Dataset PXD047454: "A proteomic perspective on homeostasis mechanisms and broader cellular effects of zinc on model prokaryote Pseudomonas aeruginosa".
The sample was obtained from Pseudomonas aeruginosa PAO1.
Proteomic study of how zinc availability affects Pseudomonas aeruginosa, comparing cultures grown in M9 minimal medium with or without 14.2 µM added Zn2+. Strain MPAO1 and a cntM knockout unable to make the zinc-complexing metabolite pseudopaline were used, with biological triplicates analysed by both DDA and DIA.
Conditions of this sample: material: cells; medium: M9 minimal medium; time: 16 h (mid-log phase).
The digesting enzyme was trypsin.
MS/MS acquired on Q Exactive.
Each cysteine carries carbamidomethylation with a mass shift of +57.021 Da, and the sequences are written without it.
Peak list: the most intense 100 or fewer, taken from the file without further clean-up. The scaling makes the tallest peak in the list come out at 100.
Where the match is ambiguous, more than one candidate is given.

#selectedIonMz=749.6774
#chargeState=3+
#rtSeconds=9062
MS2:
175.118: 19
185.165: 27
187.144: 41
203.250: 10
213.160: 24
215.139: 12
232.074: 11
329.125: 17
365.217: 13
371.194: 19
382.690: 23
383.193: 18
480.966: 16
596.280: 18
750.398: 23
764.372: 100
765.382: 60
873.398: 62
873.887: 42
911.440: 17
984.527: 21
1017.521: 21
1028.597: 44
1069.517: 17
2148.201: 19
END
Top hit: LVLYGCNGGDESAFPACAAFK
Confidence in the match: 90%
Modified residues: only the fixed ones | Calculated monoisotopic mass: 2246.0136 Da | Share of listed intensity explained: 50% | Bond coverage: 6 of 20 | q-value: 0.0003 | Protein's organism: Pseudomonas aeruginosa | Measured neutral mass: 2246.010 Da
Fragment matches: y3 +AFK (365.217), y5 +CA (596.280), y7 +PA (764.372), y7++ (382.690), y8 +F (911.440), y10 +SA (1069.517), b2 +LV (213.160), a2 (185.165), AC internal (232.074), PAC internal (329.125), y7++ isotope (383.193), y7 isotope (765.382)